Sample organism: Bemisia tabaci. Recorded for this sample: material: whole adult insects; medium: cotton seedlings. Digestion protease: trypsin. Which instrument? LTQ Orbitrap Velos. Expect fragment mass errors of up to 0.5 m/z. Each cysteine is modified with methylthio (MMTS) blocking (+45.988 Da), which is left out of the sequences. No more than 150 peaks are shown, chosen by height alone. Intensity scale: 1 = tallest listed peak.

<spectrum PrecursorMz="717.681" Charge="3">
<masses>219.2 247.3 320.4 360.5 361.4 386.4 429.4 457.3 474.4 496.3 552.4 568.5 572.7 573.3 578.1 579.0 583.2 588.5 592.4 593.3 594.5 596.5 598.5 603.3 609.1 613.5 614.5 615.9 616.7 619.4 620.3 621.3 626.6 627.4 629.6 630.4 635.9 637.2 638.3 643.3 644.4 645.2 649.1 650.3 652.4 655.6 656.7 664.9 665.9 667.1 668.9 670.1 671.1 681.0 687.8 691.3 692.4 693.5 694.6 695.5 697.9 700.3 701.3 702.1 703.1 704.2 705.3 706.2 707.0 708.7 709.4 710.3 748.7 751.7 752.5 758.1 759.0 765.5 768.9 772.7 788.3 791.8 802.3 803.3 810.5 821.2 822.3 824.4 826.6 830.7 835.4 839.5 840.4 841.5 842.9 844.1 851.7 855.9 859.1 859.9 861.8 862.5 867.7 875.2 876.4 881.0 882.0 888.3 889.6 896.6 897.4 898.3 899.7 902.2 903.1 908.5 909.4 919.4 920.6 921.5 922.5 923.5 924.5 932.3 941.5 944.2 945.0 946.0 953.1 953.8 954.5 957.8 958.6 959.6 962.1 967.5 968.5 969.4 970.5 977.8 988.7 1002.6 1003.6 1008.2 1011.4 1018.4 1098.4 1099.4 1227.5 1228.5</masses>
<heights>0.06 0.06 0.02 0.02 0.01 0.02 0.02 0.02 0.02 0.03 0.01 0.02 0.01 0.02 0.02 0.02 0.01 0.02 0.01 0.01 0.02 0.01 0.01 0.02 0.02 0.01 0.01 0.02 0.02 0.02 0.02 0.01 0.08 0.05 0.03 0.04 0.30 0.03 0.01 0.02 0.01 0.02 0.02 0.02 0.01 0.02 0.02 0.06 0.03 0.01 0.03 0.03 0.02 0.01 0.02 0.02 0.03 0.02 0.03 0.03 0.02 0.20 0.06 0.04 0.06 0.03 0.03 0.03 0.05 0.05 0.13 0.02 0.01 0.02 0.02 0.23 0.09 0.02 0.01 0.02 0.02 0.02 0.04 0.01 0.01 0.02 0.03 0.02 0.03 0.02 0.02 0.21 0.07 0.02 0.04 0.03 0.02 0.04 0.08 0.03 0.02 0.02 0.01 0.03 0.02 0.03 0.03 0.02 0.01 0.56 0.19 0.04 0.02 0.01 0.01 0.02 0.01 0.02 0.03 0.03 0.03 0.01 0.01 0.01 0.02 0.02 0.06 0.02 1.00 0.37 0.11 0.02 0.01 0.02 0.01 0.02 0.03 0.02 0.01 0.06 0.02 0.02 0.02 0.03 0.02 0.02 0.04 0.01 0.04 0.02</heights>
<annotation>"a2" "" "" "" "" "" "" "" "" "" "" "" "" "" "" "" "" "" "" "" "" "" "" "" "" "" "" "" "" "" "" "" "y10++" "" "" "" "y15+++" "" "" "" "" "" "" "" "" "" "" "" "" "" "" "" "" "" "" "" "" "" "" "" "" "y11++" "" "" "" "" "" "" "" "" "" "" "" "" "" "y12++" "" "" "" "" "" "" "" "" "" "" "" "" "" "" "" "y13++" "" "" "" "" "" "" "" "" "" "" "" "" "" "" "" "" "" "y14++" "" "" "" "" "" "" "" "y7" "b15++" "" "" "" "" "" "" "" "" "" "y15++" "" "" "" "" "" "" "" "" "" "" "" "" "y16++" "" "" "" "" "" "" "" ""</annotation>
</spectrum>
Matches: {"FVINYDFPHVSEDYIHR": "confident, 99%"}
Modifications: none | Backbone bonds with an ion: 9 of 16 | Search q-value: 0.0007 | Protein: RNA helicase (BEMITA_LOCUS7663, A0A9P0G562) | Protein positions: 452-468 | Species: Bemisia tabaci | Observed mass: 2150.021 Da | Order not fixed by the main ion series: P8-V10, S11-I15, H16-R17